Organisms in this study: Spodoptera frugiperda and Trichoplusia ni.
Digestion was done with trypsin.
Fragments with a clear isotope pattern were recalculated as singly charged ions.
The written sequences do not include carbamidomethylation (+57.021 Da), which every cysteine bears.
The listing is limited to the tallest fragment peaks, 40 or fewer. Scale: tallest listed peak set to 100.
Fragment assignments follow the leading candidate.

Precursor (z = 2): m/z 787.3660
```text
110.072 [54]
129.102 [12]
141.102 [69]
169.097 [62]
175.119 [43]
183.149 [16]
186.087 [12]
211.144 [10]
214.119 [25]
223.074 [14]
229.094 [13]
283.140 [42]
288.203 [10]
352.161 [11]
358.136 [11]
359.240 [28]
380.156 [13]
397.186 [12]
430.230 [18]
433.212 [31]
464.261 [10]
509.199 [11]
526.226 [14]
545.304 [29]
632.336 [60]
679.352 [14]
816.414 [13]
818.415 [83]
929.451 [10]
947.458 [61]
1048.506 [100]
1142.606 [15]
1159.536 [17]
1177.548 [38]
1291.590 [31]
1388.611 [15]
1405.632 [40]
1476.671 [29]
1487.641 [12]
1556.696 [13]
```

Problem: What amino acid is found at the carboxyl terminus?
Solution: That is arginine (R).

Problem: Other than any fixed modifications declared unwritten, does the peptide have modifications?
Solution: No.

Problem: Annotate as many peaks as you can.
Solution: 175.119 y1 +R | 288.203 y2 +L | 359.240 y3 +A | 545.304 y5 +GE | 632.336 y6 +S | 818.415 y7 +W | 947.458 y8 +E | 1048.506 y9 +T | 1177.548 y10 +E | 1291.590 y11 +N | 1405.632 y12 +N | 1476.671 y13 +A | 169.097 b2 +PA | 283.140 b3 +N | 397.186 b4 +N | 526.226 b5 +E | 929.451 y8-H2O | 1159.536 y10-H2O | 1388.611 y12-NH3 | 380.156 b4-NH3 | 509.199 b5-NH3 | 141.102 a2 | 186.087 int. AN | 229.094 int. NN | 358.136 int. NNE

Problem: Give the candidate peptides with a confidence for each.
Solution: PANNETEWSGEALR - almost certain